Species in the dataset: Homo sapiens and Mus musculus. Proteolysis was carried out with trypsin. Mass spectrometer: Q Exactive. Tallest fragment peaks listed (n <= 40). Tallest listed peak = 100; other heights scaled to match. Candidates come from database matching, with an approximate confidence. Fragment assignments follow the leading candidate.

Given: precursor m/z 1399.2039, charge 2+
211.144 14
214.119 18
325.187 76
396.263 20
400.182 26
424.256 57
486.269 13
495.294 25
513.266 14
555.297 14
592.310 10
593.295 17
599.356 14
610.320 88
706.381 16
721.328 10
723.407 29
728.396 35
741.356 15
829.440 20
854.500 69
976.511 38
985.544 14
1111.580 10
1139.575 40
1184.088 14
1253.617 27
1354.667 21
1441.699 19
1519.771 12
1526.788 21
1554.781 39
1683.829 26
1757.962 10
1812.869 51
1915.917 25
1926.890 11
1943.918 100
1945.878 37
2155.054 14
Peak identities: 211.144 [internal PL] | 214.119 [internal NV] | 325.187 [internal PLN] | 400.182 [internal NVAD] | 424.256 [internal PLNV] | 486.269 [b4] | 495.294 [internal PLNVA] | 599.356 [b5] | 610.320 [internal PLNVAD] | 728.396 [b6] | 829.440 [b7] | 854.500 [y8] | 976.511 [b8] | 985.544 [y9] | 1111.580 [a9] | 1139.575 [b9] | 1184.088 [b20^2] | 1253.617 [b10] | 1354.667 [b11] | 1441.699 [b12] | 1526.788 [y14-18] | 1554.781 [b13] | 1683.829 [b14] | 1812.869 [b15] | 1915.917 [a16] | 1926.890 [b16-17] | 1943.918 [b16]
Best match: TLRDIETFYNTSIEEMPLNVADLI 0.99
Mods: none
Monoisotopic mass: 2796.3892 Da
Explained intensity: 81%
Backbone bonds with an ion: 14 of 23
Residues whose order the peaks leave open: T1-D4, P17-V20, A21-I24